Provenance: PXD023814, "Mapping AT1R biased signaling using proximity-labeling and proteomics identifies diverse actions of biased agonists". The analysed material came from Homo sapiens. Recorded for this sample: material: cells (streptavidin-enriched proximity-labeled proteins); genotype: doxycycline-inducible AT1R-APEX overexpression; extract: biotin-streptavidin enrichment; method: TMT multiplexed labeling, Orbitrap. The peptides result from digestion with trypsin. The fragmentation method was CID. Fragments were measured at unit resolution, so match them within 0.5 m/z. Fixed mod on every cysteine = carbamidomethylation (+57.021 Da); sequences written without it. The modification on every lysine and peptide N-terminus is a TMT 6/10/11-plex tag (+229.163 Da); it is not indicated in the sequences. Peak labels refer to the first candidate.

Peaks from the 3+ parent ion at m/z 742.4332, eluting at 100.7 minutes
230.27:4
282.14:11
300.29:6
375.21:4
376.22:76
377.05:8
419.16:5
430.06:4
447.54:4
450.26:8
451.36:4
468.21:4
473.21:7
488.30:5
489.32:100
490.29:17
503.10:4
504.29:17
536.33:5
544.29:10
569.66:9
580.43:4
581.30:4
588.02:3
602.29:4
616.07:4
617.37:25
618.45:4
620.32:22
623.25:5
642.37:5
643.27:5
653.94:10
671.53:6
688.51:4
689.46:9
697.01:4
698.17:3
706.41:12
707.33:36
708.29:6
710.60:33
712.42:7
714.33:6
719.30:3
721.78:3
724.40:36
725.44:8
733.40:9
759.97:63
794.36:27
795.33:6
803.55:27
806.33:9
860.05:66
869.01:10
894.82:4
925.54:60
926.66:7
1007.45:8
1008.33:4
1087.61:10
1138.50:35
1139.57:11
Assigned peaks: y1 (376.22), y2 (489.32), y3 (620.32), y4 (707.33), y5 (806.33), y8 (1087.61), y8++ (544.29), b6 (1007.45), b6++ (504.29), b7 (1138.50), b7++ (569.66), b9++ (653.94), b10++ (710.60), b11++ (759.97), b12++ (803.55), b14++ (925.54), y4-H2O (689.46), b12-H2O++ (794.36), b13-H2O++ (860.05), y1 isotope (377.05), y4 isotope (708.29), b6 isotope (1008.33), b7 isotope (1139.57)
Top hit: IFEFQLMPALVSMLK
Match confidence: 0.99
Chemical formula: C100[13C]8H175N19[15N]2O24S2; Theoretical neutral mass: 2224.2769 Da; Precursor mass error: +0.4 ppm; Explained intensity: 70%; Bond coverage: 8 of 14; Precursor neutral mass: 2224.278 Da; Residues whose order the peaks leave open: I1-L6, P8-A9